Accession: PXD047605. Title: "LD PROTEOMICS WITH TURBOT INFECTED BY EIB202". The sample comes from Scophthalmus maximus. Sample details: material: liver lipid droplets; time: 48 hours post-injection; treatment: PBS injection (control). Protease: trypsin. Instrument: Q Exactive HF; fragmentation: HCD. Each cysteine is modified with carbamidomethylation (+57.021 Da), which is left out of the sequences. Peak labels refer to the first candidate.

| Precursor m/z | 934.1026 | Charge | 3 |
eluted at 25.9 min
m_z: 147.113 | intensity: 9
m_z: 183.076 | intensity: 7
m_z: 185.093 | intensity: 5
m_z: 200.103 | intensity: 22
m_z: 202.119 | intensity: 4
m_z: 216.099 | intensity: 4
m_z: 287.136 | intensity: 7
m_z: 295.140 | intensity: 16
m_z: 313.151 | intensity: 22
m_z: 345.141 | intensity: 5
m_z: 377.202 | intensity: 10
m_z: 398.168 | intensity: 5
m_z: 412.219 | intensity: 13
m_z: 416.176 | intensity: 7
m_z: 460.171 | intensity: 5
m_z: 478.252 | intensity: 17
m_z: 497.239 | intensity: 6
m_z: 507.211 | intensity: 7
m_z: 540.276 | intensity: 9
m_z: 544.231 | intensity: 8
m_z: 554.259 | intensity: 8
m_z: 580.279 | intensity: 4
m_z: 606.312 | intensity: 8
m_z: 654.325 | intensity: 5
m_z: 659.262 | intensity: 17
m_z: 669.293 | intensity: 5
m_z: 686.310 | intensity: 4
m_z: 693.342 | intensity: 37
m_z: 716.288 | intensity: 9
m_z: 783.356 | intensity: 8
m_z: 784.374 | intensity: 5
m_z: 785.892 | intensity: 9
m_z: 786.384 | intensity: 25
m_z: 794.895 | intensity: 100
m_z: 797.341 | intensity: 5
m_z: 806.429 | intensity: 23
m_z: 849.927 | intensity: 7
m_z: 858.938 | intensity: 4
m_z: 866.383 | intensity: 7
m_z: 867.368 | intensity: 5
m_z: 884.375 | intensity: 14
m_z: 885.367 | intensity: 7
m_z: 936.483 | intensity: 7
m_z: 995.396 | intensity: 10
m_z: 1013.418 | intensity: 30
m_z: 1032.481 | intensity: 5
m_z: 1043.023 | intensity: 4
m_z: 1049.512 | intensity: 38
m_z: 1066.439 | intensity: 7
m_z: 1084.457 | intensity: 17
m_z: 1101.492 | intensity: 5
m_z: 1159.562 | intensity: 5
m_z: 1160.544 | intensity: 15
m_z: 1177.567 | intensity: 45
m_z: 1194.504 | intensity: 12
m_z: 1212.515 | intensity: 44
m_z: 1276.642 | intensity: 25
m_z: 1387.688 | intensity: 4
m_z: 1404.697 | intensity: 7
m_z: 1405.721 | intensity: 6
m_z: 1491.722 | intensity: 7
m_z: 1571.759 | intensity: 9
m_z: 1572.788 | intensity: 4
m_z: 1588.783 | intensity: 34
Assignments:
* 794.895 = y14++
* 1177.567 = y10
* 1212.515 = b12
* 1049.512 = y9
* 693.342 = y6
* 1588.783 = y14
* 1013.418 = b10
* 786.384 = y14-NH3++
* 1276.642 = y11
* 806.429 = y7
* 313.151 = int. QPS
* 200.103 = b2
* 659.262 = b6
* 1084.457 = b11
* 478.252 = y4
* 295.140 = int. QPS-H2O
* 1160.544 = y10-NH3
* 884.375 = b9
* 412.219 = int. PSQV
* 1194.504 = b12-H2O
* 377.202 = y3
* 995.396 = b10-H2O
* 1571.759 = y14-NH3
* 540.276 = int. PSQVQ
* 147.113 = y1
* 785.892 = y14-H2O++
* 716.288 = b7
* 544.231 = b5
* 606.312 = y5
* 287.136 = b3
* 849.927 = y15-H2O++
* 1404.697 = y12
* 1491.722 = y13
* 416.176 = b4
* 183.076 = b2-NH3
* 1066.439 = b11-H2O
* 497.239 = int. PAEAQ
* 460.171 = int. SEQN[Deamidated]
* 185.093 = int. PS
* 1032.481 = y9-NH3
* 1159.562 = y10-H2O
* 654.325 = int. PSQVQN
* 345.141 = int. QSE
* 398.168 = b4-H2O
* 1387.688 = y12-NH3
* 580.279 = y10-H2O++
* 1043.023 = y19++
* 216.099 = int. QS
Possible identities:
* AQSEQN[Deamidated]GPAEAQPSQVQNELSQTTEK, probability 99%
Mods: deamidation on N6
Calculated monoisotopic mass: 2799.2795 Da
Precursor error: +2.3 ppm
Bond coverage: 21 of 25
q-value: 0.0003
Measured neutral mass: 2799.286 Da
Residues whose order the peaks leave open: A1-Q2, P8-A9, N18-E19, T24-E25